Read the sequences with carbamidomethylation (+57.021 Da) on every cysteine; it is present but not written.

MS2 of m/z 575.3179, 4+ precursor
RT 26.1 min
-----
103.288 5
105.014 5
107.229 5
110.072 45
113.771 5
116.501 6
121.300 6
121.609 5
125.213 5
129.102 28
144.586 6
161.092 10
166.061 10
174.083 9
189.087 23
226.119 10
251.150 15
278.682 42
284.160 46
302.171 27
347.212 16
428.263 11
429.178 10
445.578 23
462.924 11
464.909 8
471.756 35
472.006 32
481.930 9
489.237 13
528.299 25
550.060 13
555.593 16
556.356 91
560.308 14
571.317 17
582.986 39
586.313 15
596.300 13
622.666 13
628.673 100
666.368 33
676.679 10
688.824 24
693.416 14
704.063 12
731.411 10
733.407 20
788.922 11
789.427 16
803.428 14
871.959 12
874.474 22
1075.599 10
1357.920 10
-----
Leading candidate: TSIIHGIDKPQCLAAHPVRGK
Posterior probability: 90%
Mods: only the fixed ones
Monoisotopic mass: 2297.2427 Da
Mass error: -0.1 ppm
Explained intensity: 62%
Backbone bonds with an ion: 9 of 20
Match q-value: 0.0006
Source protein: Low-density lipoprotein receptor-related protein 1B (LRP1B, Q9NZR2)
Location: 1686-1706
Protein's organism: Homo sapiens
Residues the ladder does not order: G6-I7, K9-A15, P17-K21
Peak annotations:
immonium H: 110.07
y1-H2O: 129.10
a2: 161.09
b2: 189.09
PQ internal: 226.12
IH internal: 251.15
y5++: 278.68
b3-H2O: 284.16
b3: 302.17
y6++: 347.21
y19++++: 528.30
y20++++: 550.06
y5: 556.36
y16+++: 582.99
y17+++: 628.67
y18+++: 666.37
y6: 693.42
y19+++: 704.06
y13++: 731.41
y14++: 788.92
y14++ iso1: 789.43
b15++: 803.43
b16++: 871.96

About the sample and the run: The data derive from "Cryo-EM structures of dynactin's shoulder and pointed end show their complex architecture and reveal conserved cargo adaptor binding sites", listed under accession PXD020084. Sample from Homo sapiens. The protein sample was treated with trypsin for digestion. Spectrometer: Orbitrap Fusion Lumos.